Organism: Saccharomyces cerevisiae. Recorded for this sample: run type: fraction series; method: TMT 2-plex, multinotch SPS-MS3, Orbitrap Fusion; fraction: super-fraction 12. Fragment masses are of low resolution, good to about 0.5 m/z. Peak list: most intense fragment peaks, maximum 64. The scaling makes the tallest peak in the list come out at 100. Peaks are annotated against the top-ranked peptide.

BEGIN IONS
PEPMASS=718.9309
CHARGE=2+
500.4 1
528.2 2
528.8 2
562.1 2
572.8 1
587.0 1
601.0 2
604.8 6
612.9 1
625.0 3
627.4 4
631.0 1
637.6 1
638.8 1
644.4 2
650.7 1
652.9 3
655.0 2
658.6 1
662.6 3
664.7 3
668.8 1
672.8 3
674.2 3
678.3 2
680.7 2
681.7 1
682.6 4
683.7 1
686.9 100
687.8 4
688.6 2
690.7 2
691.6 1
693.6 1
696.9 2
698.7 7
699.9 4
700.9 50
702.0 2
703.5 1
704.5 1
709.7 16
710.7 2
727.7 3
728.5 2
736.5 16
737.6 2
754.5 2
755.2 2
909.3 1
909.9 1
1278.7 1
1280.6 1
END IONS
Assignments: -
Interpretation: no confident match
Measured neutral mass: 1435.847 Da